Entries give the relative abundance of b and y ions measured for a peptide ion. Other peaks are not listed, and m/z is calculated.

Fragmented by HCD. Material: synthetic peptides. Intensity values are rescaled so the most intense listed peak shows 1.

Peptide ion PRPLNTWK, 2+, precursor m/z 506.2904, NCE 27
• 865.468 → 1.00 b7
• 679.389 → 0.91 b6
• 147.113 → 0.82 y1
• 758.420 → 0.68 y6
• 254.161 → 0.59 b2
• 333.192 → 0.35 y2
• 661.367 → 0.30 y5
• 578.341 → 0.24 b5
• 340.198 → 0.23 b6^2+
• 433.238 → 0.21 b7^2+
• 434.240 → 0.07 y3

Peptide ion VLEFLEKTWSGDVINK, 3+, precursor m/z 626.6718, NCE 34
• 261.156 → 1.00 y2
• 213.160 → 0.92 b2
• 732.389 → 0.56 y7
• 1019.516 → 0.51 y9
• 918.468 → 0.39 y8
• 374.240 → 0.32 y3
• 833.428 → 0.32 y14^2+
• 768.906 → 0.29 y13^2+
• 645.357 → 0.27 y6
• 147.113 → 0.25 y1
• 473.308 → 0.24 y4
• 1147.611 → 0.22 y10
• 1276.653 → 0.19 y11
• 342.202 → 0.18 b3
• 574.309 → 0.17 y10^2+
• 695.372 → 0.16 y12^2+
• 638.830 → 0.13 y11^2+
• 889.970 → 0.11 y15^2+
• 588.335 → 0.09 y5
• 960.540 → 0.06 b8
• 731.397 → 0.05 b6
• 1405.700 → 0.05 b12
• 489.271 → 0.04 b4
• 1389.737 → 0.03 y12
• 237.158 → 0.02 y4^2+

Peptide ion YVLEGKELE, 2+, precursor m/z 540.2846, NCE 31
• 817.430 → 1.00 y7
• 263.139 → 0.70 b2
• 575.304 → 0.61 y5
• 704.346 → 0.39 y6
• 819.425 → 0.15 b7
• 148.060 → 0.11 y1
• 518.282 → 0.11 y4
• 916.499 → 0.11 y8

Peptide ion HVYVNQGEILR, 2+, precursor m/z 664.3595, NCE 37
• 1091.584 → 1.00 y9
• 237.135 → 0.57 b2
• 1190.653 → 0.27 y10
• 928.521 → 0.22 y8
• 829.453 → 0.21 y7
• 175.119 → 0.16 y1
• 400.198 → 0.10 b3
• 401.287 → 0.08 y3
• 587.351 → 0.07 y5
• 715.410 → 0.06 y6
• 288.203 → 0.03 y2
• 499.266 → 0.02 b4
• 927.432 → 0.02 b8
• 530.330 → 0.01 y4
• 613.309 → 0.01 b5

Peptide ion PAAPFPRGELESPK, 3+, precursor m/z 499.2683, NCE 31
• 628.835 → 1.00 y11^2+
• 664.354 → 0.83 y12^2+
• 699.872 → 0.82 y13^2+
• 169.097 → 0.62 b2
• 244.166 → 0.45 y2
• 240.134 → 0.31 b3
• 331.198 → 0.25 y3
• 147.113 → 0.15 y1
• 506.775 → 0.08 y9^2+
• 583.304 → 0.07 b11^2+
• 580.309 → 0.06 y10^2+
• 1012.542 → 0.06 y9
• 573.324 → 0.02 y5
• 702.367 → 0.02 y6
• 759.388 → 0.02 y7
• 337.187 → 0.01 b4
• 460.240 → 0.01 y4
• 923.473 → 0.01 b9

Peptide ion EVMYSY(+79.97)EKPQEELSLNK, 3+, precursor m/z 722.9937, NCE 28
• 822.879 → 1.00 y13^2+
• 904.411 → 0.80 y14^2+
• 969.931 → 0.55 y15^2+
• 1057.552 → 0.36 y9
• 229.118 → 0.35 b2
• 779.363 → 0.18 y12^2+
• 261.156 → 0.09 y2
• 360.159 → 0.09 b3
• 461.272 → 0.09 y4
• 529.280 → 0.07 y9^2+
• 593.327 → 0.07 y10^2+
• 147.113 → 0.06 y1
• 574.356 → 0.06 y5
• 703.398 → 0.05 y6
• 657.849 → 0.04 y11^2+
• 1185.647 → 0.04 y10
• 374.240 → 0.03 y3
• 832.441 → 0.01 y7
• 960.500 → 0.01 y8
• 1019.466 → 0.01 y16^2+
• 1314.690 → 0.01 y11

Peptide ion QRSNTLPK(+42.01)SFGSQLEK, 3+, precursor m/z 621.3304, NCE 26
• 581.809 → 1.00 y10^2+
• 700.374 → 0.70 b6
• 587.290 → 0.45 b5
• 1162.610 → 0.45 y10
• 895.452 → 0.32 y8
• 661.352 → 0.17 y6
• 808.420 → 0.14 y7
• 294.148 → 0.10 b5^2+
• 1065.557 → 0.06 y9
• 147.113 → 0.05 y1
• 484.270 → 0.05 b8^2+
• 350.690 → 0.03 b6^2+
• 486.242 → 0.03 b4
• 604.330 → 0.03 y5
• 967.532 → 0.03 b8
• 276.155 → 0.02 y2
• 389.239 → 0.02 y3
• 404.714 → 0.02 y7^2+
• 527.786 → 0.02 b9^2+
• 638.351 → 0.02 y11^2+
• 1054.564 → 0.01 b9